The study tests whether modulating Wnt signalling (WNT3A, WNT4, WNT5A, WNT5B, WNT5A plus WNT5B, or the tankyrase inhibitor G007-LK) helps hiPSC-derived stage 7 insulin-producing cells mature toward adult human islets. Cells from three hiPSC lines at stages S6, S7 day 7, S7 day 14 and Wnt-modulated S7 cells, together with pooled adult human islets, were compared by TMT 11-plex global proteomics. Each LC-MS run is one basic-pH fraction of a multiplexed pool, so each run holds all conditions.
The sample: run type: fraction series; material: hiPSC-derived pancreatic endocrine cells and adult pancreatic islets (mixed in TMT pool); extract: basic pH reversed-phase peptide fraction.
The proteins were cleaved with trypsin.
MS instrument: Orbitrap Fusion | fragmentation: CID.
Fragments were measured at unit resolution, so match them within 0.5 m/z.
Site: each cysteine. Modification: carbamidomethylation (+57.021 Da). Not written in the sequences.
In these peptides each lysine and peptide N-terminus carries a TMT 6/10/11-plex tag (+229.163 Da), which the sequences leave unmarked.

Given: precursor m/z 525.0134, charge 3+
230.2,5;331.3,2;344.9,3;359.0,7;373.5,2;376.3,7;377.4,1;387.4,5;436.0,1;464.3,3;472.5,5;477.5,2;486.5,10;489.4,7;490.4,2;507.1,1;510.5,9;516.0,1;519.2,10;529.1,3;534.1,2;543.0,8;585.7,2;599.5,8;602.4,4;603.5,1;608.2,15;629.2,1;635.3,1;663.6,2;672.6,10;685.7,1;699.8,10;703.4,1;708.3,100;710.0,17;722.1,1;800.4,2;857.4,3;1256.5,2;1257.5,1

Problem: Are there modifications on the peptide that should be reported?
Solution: No.

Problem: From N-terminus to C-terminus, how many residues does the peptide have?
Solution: A total of 8 residues.

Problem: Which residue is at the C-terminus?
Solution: That is lysine (K).

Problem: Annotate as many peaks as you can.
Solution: 376.3 = y1 | 489.4 = y2 | 602.4 = y3 | 703.4 = y4 | 800.4 = y5 | 857.4 = y6 | 608.2 = y7++ | 387.4 = b3++ | 486.5 = b5++ | 543.0 = b6++ | 477.5 = b5-H2O++ | 331.3 = a1 | 519.2 = precursor-H2O+++ | 377.4 = y1 M+1 | 490.4 = y2 M+1 | 603.5 = y3 M+1

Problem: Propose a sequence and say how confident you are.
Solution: EKGPTLLK
P(correct): 99%

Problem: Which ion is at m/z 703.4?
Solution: What appears at m/z 703.4 is y4, namely the last 4 residues (TLLK), charge 1+.

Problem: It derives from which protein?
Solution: Ribosome-binding protein 1 (RRBP1, Q9P2E9), residues 1091 to 1098.

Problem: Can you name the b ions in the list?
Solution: b3, b5 and b6.